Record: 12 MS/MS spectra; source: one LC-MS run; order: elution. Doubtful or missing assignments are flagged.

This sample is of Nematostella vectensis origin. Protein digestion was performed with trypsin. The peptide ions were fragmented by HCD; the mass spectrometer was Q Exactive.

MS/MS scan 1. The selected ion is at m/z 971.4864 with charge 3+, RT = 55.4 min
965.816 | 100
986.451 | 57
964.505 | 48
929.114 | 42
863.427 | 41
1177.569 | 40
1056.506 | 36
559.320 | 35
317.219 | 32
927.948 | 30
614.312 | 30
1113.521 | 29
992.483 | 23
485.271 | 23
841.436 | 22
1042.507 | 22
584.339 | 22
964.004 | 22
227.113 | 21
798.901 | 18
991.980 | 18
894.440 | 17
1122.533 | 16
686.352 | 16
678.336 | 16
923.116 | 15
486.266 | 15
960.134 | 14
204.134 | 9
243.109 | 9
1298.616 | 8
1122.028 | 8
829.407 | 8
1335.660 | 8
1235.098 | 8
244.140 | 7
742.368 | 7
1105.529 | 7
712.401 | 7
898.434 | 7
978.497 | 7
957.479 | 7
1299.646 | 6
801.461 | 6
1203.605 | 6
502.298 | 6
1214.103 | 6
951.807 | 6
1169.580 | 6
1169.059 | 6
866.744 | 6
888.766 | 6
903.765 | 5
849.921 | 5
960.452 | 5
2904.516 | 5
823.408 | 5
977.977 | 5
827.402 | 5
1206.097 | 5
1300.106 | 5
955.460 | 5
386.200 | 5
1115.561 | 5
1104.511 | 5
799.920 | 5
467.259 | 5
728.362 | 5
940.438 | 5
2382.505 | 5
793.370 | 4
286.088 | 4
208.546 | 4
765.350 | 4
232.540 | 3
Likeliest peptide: no confident match

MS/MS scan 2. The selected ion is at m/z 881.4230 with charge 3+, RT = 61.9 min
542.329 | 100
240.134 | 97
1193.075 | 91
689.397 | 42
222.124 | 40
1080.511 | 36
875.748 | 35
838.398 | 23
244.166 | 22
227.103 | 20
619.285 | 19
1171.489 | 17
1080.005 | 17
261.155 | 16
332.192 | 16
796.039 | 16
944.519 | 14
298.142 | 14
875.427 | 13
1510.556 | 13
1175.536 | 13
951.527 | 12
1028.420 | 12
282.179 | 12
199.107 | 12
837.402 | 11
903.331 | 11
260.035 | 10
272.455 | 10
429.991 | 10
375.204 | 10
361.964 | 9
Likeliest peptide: no reliable match

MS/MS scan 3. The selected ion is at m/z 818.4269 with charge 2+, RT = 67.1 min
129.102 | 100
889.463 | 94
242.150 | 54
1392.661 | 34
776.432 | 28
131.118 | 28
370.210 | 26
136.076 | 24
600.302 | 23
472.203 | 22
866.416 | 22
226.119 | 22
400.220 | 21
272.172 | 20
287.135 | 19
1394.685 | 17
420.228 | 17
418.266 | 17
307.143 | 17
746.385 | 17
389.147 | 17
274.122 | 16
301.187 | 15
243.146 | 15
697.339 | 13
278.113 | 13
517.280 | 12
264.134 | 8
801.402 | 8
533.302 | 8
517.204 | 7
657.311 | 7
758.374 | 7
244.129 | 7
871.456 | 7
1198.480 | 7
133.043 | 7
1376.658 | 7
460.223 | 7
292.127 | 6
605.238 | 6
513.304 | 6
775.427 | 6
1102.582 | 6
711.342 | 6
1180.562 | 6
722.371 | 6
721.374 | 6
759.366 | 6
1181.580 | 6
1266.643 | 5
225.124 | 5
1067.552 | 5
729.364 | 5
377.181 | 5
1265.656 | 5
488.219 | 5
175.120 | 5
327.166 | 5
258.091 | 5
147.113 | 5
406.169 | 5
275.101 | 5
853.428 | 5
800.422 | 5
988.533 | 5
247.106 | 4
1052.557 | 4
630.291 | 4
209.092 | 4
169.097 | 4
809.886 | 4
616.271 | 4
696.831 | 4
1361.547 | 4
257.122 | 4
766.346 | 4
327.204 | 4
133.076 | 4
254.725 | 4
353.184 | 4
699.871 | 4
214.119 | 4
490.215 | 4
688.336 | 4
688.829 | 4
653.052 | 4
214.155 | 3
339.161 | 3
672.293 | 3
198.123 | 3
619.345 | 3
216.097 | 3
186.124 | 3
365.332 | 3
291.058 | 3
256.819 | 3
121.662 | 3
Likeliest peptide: no peptide assigned

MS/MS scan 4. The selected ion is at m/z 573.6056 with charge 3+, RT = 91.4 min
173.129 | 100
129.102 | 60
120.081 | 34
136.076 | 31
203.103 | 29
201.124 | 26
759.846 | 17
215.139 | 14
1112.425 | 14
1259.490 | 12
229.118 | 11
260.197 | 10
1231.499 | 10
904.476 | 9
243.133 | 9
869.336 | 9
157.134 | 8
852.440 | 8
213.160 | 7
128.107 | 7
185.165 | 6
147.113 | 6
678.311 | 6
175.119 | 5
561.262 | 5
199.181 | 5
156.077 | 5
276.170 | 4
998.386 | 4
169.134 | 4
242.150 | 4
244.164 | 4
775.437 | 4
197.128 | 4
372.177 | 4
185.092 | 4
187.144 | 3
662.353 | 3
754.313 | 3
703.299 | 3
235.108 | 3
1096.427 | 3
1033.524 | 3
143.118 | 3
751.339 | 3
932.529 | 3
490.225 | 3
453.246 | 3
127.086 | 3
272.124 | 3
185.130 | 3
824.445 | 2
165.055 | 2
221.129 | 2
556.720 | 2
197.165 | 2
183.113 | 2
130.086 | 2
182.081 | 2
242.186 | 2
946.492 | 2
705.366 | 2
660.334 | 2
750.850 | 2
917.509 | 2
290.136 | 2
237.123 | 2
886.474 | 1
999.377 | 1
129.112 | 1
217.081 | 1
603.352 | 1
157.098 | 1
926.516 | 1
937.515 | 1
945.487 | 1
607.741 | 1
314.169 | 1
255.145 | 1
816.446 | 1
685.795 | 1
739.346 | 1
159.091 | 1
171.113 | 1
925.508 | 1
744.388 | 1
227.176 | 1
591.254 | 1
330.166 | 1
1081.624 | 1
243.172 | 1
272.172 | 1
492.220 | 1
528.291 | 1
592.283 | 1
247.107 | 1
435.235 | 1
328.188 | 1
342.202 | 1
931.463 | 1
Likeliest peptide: no peptide assigned

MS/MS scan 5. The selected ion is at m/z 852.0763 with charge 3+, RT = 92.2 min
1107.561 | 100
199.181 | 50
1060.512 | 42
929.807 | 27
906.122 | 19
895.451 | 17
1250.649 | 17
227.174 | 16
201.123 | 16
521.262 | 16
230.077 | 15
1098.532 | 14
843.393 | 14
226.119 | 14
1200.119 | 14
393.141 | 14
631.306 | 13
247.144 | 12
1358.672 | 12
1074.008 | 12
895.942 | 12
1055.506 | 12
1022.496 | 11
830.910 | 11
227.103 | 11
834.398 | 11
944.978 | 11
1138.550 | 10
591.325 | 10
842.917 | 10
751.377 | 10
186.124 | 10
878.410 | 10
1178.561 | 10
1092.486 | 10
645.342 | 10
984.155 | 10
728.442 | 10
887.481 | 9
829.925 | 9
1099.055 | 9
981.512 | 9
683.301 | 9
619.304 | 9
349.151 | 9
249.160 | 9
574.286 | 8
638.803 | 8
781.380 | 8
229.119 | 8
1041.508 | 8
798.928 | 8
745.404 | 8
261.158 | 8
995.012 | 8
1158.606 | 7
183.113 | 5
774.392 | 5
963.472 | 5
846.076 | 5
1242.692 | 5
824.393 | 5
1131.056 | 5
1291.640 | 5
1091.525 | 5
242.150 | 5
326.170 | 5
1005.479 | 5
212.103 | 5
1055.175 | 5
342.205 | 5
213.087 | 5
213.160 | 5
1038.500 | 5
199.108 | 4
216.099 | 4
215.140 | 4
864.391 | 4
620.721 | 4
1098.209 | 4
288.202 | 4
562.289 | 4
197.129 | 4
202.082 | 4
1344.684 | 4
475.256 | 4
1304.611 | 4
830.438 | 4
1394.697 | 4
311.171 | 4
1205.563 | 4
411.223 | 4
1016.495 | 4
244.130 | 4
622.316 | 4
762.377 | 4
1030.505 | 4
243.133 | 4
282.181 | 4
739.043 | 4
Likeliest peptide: no reliable match

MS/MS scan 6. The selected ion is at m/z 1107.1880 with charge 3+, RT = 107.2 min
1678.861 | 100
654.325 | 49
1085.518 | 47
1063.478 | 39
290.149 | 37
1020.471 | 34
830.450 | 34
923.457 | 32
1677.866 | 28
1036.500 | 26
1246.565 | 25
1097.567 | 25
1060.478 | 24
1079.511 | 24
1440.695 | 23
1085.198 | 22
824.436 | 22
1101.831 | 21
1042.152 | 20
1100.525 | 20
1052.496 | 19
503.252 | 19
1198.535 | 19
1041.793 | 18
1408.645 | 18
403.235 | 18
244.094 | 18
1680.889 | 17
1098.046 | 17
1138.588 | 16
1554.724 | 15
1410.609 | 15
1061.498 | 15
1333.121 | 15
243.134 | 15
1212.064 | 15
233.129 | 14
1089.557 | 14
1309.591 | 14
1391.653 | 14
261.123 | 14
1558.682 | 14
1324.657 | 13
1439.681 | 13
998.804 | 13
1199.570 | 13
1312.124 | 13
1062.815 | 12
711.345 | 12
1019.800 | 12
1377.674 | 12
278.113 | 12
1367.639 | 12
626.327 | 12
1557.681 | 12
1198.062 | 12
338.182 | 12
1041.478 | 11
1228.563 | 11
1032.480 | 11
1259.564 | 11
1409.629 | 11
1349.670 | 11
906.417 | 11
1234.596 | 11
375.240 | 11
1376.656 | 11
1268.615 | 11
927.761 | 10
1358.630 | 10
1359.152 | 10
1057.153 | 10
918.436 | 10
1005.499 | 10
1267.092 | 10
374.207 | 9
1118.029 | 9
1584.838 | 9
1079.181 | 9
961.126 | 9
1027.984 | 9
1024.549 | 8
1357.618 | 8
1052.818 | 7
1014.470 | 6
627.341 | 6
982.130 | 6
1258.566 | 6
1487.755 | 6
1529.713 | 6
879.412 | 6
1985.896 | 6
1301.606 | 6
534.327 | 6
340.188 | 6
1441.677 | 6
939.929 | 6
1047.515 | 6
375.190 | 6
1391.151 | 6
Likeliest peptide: no reliable match

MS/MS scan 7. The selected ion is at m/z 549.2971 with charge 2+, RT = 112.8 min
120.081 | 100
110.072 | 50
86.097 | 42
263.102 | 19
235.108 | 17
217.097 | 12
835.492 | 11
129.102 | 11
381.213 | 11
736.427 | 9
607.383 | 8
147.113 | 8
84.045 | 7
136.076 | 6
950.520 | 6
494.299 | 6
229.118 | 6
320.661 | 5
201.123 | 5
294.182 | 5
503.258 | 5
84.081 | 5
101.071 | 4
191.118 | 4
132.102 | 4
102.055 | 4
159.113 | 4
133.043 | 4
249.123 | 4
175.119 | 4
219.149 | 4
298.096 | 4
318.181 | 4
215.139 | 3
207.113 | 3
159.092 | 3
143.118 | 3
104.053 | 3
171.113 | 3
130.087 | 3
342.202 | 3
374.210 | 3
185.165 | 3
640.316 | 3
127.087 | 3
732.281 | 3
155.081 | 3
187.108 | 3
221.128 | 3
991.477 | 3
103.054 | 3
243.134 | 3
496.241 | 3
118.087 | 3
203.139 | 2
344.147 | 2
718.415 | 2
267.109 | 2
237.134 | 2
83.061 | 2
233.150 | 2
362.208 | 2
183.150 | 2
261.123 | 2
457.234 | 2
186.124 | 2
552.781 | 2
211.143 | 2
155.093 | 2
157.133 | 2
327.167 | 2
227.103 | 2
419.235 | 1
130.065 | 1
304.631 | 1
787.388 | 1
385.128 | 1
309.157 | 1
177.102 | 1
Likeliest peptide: DFVELIYAK - 0.50 or DVFELIYAK - 0.25 or other - 0.25
These differ by one swap of neighbours.
Explained peaks (first sequence): 84.045: imm(E-18), 84.081: imm(K-17), 86.097: imm(L/I), 102.055: imm(E), 120.081: imm(F), 129.102: y1-18, 130.087: y1-17, 136.076: imm(Y), 147.113: y1, 201.123: y2-17, 215.139: EL-28 internal, 229.118: VE internal, 235.108: a2, 243.134: EL internal, 263.102: b2, 342.202: VEL internal, 381.213: y3, 494.299: y4, 607.383: y5, 718.415: y6-18, 736.427: y6, 835.492: y7
Likely also present: HC(cam)SFAEVVHEFGHVIGFFHEQAR (5+, m/z 548.86): 175.119: y1, 298.096: b2, 385.128: b3, 503.258: y4, 640.316: y5, 732.281: b6, 787.388: y6, 991.477: y8

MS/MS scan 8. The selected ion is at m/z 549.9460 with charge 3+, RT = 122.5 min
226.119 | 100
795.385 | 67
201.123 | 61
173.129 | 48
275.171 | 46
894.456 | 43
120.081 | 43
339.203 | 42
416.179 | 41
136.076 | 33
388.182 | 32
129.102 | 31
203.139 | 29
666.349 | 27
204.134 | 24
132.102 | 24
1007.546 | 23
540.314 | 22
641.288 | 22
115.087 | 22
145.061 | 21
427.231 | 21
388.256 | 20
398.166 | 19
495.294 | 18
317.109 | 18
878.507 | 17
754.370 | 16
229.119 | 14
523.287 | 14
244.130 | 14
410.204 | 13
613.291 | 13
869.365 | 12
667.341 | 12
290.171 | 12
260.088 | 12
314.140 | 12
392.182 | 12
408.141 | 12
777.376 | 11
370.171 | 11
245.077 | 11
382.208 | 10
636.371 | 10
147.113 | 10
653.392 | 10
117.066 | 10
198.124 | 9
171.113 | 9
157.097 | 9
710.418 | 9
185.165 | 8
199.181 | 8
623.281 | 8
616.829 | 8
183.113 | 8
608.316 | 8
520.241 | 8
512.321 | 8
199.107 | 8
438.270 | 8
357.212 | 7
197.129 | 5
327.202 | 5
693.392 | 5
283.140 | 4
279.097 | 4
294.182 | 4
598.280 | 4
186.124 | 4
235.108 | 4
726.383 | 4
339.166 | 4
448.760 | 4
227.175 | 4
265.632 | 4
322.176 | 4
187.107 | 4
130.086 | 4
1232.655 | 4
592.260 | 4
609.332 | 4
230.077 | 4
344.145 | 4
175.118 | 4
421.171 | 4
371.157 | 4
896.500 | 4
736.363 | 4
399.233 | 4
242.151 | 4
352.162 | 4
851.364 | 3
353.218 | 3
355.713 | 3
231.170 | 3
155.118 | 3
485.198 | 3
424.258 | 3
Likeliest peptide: unassigned

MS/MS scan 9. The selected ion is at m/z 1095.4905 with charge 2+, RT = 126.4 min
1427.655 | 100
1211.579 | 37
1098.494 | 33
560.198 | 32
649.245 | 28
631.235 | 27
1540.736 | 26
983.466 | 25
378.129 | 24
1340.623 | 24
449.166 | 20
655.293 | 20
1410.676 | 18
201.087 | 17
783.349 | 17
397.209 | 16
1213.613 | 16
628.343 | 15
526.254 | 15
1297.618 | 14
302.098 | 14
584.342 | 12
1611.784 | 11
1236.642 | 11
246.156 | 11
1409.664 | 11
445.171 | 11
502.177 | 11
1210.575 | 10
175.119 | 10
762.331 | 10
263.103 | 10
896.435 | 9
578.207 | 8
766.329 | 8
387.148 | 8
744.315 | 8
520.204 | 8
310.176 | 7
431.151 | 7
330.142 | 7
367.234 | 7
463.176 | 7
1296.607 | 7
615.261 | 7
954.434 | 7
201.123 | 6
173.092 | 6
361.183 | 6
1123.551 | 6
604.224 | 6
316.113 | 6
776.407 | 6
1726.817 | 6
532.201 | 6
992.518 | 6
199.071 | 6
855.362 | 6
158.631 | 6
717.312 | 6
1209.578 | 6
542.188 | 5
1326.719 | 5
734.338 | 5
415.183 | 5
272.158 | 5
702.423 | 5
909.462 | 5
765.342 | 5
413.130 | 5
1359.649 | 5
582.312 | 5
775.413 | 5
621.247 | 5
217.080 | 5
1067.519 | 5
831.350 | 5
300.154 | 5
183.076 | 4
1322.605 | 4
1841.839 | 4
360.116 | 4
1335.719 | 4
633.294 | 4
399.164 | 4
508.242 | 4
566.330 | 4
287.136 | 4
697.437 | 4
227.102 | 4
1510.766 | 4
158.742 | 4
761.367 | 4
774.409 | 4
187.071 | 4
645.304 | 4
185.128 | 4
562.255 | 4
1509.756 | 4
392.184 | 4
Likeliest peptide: unknown

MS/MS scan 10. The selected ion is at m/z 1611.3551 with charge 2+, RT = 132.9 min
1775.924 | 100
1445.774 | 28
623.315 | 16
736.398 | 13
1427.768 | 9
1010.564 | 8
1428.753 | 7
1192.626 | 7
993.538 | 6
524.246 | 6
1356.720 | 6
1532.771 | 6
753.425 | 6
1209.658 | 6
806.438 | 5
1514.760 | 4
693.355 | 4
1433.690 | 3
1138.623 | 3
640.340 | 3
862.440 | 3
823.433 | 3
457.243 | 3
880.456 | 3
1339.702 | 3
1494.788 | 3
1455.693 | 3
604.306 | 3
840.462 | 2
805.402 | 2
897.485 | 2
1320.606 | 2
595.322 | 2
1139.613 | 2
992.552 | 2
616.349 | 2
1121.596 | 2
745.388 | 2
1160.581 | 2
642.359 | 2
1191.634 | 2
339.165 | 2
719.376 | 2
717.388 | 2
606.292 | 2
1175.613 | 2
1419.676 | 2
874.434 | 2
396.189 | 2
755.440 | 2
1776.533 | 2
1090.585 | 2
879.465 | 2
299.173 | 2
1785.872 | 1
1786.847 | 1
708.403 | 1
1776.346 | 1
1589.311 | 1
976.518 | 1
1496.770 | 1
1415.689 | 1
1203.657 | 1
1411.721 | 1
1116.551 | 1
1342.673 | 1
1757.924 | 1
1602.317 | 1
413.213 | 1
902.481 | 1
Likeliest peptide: (pyro)-QNLGQVISGIQAFARKAHAFDQTVPLFGPK - 0.90
Modifications: cyclisation to pyroglutamate on the N-terminus
Molecular formula: C148H229N41O40
Monoisotopic mass: 3220.7146 Da
Matched intensity: 24%
Bond coverage: 11 of 29
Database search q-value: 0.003
Explained peaks: 299.173: LGQ internal, 339.165: b3, 396.189: b4, 413.213: NLGQ internal, 524.246: b5, 595.322: a6, 606.292: b6-17, 623.315: b6, 708.403: a7, 719.376: b7-17, 736.398: b7, 823.433: b8, 862.440: b9-18, 880.456: b9, 976.518: b10-17, 993.538: b10, 1121.596: b11, 1175.613: b12-17, 1191.634: y22-17^2+, 1192.626: b12, 1339.702: b13

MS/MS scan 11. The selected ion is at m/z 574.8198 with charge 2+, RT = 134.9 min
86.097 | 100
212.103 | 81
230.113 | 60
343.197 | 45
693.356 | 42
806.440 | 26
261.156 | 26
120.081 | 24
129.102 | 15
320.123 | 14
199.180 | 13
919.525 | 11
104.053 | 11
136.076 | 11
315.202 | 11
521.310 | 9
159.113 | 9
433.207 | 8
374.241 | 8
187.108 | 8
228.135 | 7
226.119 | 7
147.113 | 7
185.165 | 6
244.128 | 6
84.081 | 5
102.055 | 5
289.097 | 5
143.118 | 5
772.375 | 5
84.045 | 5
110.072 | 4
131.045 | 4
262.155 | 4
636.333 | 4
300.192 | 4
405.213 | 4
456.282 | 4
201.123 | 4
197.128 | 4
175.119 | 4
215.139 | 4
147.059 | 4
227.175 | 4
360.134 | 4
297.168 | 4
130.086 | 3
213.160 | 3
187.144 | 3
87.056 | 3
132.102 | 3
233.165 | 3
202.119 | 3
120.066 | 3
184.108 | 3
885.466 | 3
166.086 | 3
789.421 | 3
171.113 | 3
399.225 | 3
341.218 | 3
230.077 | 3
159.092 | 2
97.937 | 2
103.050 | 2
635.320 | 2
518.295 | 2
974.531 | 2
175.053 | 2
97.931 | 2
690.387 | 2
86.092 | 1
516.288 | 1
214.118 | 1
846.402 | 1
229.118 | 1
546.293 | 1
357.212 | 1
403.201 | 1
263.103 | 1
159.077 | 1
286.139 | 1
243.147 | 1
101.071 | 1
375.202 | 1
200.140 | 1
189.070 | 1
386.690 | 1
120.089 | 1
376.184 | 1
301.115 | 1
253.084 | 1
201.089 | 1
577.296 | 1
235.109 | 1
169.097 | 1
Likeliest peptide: no confident match

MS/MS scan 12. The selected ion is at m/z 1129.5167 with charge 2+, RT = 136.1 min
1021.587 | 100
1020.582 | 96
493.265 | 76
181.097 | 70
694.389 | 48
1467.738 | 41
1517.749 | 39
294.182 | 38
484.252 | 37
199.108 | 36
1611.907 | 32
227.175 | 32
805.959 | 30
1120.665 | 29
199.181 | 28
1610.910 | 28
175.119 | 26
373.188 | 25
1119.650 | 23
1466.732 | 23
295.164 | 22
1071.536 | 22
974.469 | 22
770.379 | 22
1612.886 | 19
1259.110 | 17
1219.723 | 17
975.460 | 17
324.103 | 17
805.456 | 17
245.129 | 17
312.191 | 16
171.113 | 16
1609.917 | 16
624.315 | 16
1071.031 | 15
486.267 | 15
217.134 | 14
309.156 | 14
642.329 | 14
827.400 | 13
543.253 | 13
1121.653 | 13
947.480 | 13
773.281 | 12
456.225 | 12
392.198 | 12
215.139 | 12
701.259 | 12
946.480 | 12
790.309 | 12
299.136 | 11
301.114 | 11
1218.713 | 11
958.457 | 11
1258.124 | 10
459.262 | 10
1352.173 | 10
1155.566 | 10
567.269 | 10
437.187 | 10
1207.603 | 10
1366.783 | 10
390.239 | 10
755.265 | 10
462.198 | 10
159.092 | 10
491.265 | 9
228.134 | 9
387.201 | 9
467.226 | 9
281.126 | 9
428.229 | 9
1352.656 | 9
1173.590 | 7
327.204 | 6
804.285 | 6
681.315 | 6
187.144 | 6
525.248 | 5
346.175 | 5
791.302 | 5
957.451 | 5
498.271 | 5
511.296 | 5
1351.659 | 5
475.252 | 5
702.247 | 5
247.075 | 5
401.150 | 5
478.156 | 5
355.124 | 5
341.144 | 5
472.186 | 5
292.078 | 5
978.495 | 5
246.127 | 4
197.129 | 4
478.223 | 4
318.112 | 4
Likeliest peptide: unidentified